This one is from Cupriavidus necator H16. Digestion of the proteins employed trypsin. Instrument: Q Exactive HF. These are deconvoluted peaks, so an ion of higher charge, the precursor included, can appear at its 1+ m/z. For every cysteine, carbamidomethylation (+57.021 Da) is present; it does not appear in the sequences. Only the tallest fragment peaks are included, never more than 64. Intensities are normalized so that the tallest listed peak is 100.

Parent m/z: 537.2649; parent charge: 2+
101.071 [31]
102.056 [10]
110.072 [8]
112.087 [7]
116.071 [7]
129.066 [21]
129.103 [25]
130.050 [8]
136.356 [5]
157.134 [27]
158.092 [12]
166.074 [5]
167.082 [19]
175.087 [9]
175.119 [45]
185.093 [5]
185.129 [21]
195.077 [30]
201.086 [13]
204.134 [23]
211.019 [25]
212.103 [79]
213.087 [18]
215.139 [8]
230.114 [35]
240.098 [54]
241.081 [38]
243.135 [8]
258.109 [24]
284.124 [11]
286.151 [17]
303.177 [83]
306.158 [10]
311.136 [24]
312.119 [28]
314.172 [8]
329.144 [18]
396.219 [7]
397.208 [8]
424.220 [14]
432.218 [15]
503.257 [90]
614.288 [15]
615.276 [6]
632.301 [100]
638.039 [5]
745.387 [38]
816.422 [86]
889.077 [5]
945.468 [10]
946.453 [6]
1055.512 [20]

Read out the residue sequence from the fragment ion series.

Precursor record: m/z 537.2649 | charge 2+ | neutral mass 1072.515 Da.

Reading from the C-terminal end, the y series starts at water plus a proton (19.018):
y1 175.119: +156.101 = R
y2 303.177: +128.058 = Q
y3 432.218: +129.041 = E
y4 503.257: +71.039 = A
y5 632.301: +129.044 = E
y6 745.387: +113.086 = L/I
y7 816.422: +71.035 = A
y8 945.468: +129.046 = E
Mass difference, last y ion to MH+: 128.05 = Q

The b ions, taken from the N-terminus, build up from a proton (1.007):
b2 258.109: +257.102 = perhaps A + W, or C(+57.02) + P, or E + Q (order unknown)
b3 329.144: +71.035 = A

Peptide matched to the spectrum: QEALEAEQR, computed mass 1072.515 Da. Note that the steps do not separate L from I.

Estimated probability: 99%
Marked peaks: y5+ 632.301 | y4+ 503.257 | y7+ 816.422 | y2+ 303.177 | b2-H2O+ 240.098 | y1+ 175.119 | b2-NH3+ 241.081 | y6+ 745.387 | a2+ 230.114 | a1+ 101.071 | b3-NH3+ 312.119 | internal AL-CO 157.134 | b2+ 258.109 | b3-H2O+ 311.136 | internal AL 185.129 | b3+ 329.144 | y2-NH3+ 286.151 | y3+ 432.218 | y5-H2O+ 614.288 | b4-H2O+ 424.220 | internal EA 201.086 | y1-NH3+ 158.092 | imm(E) 102.056 | y8+ 945.468 | internal LE 243.135 | internal LE-CO 215.139 | internal EAL 314.172 | imm(R-NH3) 112.087 | y5-NH3+ 615.276